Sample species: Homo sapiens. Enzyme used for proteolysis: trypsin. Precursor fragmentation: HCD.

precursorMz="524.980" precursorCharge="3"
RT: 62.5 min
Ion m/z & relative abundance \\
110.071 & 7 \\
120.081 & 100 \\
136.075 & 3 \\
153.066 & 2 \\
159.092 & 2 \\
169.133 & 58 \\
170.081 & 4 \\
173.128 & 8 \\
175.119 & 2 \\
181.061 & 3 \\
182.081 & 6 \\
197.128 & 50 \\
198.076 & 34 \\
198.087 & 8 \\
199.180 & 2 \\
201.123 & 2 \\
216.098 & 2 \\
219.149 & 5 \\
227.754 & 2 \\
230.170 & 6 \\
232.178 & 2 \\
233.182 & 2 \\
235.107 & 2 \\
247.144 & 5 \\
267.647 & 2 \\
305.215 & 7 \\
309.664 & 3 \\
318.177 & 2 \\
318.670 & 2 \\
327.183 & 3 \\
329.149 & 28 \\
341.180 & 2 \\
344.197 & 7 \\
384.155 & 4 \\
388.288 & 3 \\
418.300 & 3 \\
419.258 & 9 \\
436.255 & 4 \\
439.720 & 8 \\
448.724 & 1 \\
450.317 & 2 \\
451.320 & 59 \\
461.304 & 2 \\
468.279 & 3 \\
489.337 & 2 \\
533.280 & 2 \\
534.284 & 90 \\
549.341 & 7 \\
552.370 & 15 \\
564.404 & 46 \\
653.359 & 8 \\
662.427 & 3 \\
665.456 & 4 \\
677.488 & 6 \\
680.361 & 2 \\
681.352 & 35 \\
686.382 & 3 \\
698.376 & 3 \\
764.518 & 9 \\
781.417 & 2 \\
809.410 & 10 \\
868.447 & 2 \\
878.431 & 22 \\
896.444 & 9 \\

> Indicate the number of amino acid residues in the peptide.
The peptide has 8 residues.

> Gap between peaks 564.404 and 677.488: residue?
Delta = 113.084; match: leucine or isoleucine (L/I) (residue mass 113.084).

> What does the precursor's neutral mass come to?
The value is 1571.918 Da, the product of (m/z − 1.00728) and 3.

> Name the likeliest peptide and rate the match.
{"(+304.21)-NDFQSLLK(+304.21)": "secure, 99%"}

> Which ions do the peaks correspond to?
120.08 (immonium F); 173.13 (SL-28 internal); 198.09 (QS-18 internal); 201.12 (SL internal); 216.10 (QS internal); 305.22 (whole tag); 419.26 (b1); 451.32 (y1); 534.28 (b2); 564.40 (y2); 653.36 (a3); 677.49 (y3); 681.35 (b3); 764.52 (y4); 781.42 (a4); 809.41 (b4); 868.45 (a5); 878.43 (b5-18); 896.44 (b5)

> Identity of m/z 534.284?
At m/z 534.284 the ion is b2, which denotes the first 2 residues (ND), charge 1+.

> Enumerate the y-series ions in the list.
y1, y2, y3 and y4.

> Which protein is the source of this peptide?
Transcription regulator protein BACH1 (BACH1, O14867), residues 539 to 546.

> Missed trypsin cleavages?
No.